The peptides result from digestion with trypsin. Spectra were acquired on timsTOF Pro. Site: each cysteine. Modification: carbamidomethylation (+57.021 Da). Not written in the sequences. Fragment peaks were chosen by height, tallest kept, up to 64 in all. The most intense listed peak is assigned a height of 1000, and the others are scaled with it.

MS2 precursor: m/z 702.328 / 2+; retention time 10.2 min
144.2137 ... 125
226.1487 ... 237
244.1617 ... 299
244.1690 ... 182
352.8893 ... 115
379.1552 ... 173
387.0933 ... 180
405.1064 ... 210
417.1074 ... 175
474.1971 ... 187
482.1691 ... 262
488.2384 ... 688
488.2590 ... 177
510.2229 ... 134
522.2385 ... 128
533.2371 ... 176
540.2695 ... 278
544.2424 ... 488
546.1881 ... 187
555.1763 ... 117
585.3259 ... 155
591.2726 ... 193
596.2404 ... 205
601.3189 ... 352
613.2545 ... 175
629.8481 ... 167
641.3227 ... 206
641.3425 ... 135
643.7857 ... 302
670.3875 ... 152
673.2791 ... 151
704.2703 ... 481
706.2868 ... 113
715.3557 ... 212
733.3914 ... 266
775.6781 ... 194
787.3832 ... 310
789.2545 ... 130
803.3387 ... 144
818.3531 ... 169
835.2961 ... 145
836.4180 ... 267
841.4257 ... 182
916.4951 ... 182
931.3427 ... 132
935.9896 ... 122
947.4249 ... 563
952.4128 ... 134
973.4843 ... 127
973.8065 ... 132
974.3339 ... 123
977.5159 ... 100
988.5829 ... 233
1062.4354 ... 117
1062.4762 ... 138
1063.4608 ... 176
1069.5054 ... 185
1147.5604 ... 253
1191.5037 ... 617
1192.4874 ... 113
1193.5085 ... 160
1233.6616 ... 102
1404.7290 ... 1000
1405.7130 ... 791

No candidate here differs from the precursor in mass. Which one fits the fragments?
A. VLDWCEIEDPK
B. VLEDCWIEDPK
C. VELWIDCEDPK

VLEDCWIEDPK, candidate B. The counts of b and y ions that match are 5 for A, 8 for B and 3 for C.

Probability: 99%
What each peak is: 244.1690 y2; 488.2384 y4; 601.3189 y5; 787.3832 y6; 947.4249 y7; 1062.4762 y8; 1191.5037 y9; 803.3387 b6; 643.7857 y10-18^2+; 405.1064 int(EDC); 544.2424 int(WIED)